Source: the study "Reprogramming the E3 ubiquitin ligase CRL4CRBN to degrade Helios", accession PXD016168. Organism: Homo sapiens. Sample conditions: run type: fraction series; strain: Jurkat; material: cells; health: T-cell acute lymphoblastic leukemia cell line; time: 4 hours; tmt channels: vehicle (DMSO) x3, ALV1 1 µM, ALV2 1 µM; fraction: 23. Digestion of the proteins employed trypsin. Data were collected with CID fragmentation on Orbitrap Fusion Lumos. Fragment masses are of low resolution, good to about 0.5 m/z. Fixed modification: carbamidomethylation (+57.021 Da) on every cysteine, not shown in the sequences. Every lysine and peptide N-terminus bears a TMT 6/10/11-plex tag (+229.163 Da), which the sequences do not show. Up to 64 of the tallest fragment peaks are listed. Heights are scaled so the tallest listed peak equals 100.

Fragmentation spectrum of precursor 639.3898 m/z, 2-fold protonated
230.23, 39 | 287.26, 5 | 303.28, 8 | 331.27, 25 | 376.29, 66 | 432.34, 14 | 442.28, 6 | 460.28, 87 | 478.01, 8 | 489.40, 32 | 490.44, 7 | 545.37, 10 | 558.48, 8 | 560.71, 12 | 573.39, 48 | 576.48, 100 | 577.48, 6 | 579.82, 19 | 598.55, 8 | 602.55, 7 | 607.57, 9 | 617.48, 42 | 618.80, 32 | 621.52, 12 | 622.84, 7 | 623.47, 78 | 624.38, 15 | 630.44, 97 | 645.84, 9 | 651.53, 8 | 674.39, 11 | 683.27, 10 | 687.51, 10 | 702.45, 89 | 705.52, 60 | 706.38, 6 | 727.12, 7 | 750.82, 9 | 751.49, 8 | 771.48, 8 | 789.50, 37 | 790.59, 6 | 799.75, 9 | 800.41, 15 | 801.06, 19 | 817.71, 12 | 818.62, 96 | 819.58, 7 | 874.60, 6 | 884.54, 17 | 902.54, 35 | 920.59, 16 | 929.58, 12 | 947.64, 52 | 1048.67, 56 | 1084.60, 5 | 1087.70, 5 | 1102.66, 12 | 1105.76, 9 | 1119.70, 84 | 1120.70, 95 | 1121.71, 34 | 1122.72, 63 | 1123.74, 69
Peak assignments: y1 (376.29), y2 (489.40), y3 (576.48), y4 (705.52), y5 (818.62), y6 (947.64), b1 (331.27), b2 (460.28), b3 (573.39), b4 (702.45), b5 (789.50), b6 (902.54), y3-H2O (558.48), y4-H2O (687.51), y6-H2O (929.58), b2-H2O (442.28), b5-H2O (771.48), b6-H2O (884.54), a1 (303.28), a2 (432.34), a3 (545.37), a6 (874.60), precursor-H2O 2+ (630.44), y2 isotope (490.44), y3 isotope (577.48), y4 isotope (706.38), b5 isotope (790.59), y5 isotope (819.58)
What it could be:
#1 TELESLK	99%
Monoisotopic mass: 1276.7644 Da; Share of listed intensity explained: 53%; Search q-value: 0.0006; Organism: Homo sapiens; Observed mass: 1276.765 Da; Residues the ladder does not order: none